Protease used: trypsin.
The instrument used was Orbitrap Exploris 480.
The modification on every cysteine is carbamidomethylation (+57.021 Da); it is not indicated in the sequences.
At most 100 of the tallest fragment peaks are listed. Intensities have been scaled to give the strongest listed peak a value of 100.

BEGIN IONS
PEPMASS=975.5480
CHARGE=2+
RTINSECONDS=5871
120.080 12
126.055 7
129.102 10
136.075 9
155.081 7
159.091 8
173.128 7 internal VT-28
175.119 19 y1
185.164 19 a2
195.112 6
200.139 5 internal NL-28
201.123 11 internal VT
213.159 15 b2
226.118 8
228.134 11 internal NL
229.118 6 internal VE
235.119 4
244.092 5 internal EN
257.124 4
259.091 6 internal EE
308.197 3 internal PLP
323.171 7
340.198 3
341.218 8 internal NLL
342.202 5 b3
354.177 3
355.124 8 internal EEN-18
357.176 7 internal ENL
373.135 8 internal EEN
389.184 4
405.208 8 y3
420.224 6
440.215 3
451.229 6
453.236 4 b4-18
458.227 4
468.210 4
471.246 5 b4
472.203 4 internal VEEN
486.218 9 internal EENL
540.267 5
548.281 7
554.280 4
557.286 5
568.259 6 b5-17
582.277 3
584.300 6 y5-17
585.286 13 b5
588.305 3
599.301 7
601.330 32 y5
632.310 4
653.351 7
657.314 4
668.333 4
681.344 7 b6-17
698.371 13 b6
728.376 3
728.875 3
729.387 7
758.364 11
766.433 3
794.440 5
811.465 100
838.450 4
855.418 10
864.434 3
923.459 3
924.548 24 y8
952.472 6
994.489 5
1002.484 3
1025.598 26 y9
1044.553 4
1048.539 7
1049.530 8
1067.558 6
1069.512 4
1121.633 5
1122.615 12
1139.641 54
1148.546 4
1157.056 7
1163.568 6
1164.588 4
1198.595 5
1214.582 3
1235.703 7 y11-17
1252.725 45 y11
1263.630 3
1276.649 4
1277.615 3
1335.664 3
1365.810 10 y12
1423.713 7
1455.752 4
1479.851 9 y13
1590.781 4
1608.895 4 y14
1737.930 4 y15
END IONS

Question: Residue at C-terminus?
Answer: R (arginine).

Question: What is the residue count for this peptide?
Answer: Residue count: 17.

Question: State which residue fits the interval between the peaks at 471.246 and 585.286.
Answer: The residue matching the gap of 114.040 is asparagine (N), residue mass 114.043.

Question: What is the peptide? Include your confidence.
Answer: IVEENLLNTLPLPVTER [99%]

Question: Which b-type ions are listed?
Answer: b2, b3, b4, b5 and b6.

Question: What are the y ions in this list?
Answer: y1, y3, y5, y8, y9, y11, y12, y13, y14 and y15.

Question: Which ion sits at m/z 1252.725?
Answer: You are looking at y11 at m/z 1252.725, which corresponds to the last 11 residues (LNTLPLPVTER), charge 1+.